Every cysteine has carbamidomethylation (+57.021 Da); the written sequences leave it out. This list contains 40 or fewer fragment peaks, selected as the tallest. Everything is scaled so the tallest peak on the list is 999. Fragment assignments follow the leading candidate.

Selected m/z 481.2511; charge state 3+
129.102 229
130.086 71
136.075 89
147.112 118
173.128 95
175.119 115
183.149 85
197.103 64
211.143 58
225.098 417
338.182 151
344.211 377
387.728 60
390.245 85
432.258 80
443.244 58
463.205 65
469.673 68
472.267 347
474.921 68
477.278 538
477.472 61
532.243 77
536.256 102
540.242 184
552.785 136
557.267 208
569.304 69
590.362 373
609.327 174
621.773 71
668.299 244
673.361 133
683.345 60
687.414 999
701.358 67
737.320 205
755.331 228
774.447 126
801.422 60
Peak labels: y1 at 175.119 | internal PL-CO at 183.149 | a2 at 197.103 | internal PL at 211.143 | b2 at 225.098 | b3 at 338.182 | y6 2+ at 344.211 | y7 2+ at 387.728 | y3 at 390.245 | y8-NH3 2+ at 443.244 | y4 at 477.278 | b5 at 540.242 | y10 2+ at 552.785 | y5 at 590.362 | y11 2+ at 609.327 | b6 at 668.299 | y6 at 687.414 | b7-H2O at 737.320 | b7 at 755.331 | y7 at 774.447
Leading candidate: SHISDQSPLSSKR
Reliability: 99%
Molecular formula: C59H100N20O22
Precursor mass error: -0.4 ppm
Bond coverage: 9 of 12
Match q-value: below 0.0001
From protein: Lamina-associated polypeptide 2, isoform alpha (TMPO, P42166)
Protein positions: 345-357
Taxon: Homo sapiens
Precursor neutral mass: 1440.731 Da
Order not shown by the fragments: S1-H2, S4-D5, S11-K12

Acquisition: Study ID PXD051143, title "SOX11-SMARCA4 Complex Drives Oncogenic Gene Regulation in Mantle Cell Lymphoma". The sample is from Homo sapiens. Experimental condition: strain: JVM2; material: nuclear protein extract; genotype: BioID2-SOX11 fusion; treatment: doxycycline 0.1 ug/mL and biotin 50 uM; time: 24 h; extract: streptavidin pull-down of biotinylated proteins. The protease used was trypsin. Instrument: Orbitrap Fusion Lumos; fragmentation: HCD.